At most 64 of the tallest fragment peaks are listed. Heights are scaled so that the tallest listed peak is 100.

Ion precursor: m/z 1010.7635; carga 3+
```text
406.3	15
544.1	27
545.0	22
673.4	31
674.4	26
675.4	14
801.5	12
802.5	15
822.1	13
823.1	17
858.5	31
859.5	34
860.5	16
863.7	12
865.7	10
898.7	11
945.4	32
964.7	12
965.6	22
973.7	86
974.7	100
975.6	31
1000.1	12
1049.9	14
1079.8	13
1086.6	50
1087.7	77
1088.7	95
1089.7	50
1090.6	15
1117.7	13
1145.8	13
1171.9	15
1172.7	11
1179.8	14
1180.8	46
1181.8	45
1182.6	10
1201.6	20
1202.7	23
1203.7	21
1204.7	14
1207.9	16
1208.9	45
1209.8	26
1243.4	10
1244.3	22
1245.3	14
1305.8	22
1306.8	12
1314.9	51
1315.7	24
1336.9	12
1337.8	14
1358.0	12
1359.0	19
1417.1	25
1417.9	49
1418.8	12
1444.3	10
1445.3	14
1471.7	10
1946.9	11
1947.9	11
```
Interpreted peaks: 406.3 = y4, 673.4 = y7, 801.5 = y9, 858.5 = y10, 1086.6 = y12, 544.1 = y12^2, 1201.6 = y13, 1179.8 = b23^2, 1207.9 = b24^2
Proposed peptides:
- TVC(+57.02)DAAGC(+57.02)VKDEYGDSTDPMGGAGPISGDK, probability 90%
Theoretical neutral mass: 3029.2689 Da
Precursor error: -0.1 ppm
Protein match: Peptidase M11 gametolysin domain-containing protein (CHLRE_03g144564v5, A8J363)
Residues: 445-474
Residues the ladder does not order: T1-T17, P19-M20, G22-A23, P25-I26, S27-K30

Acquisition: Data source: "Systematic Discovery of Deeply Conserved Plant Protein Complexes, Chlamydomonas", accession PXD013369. Organism of origin: Chlamydomonas reinhardtii. Sample conditions: run type: fraction series; strain: UTEX 2337 (cell wall-less); material: whole cells; extract: nuclear extract (CelLytic PN kit); method: size exclusion fractionation (BioSep-SEC-s4000), Orbitrap Fusion; fraction: 27. Proteins were digested with trypsin. Fragment m/z values are accurate only to about 0.5.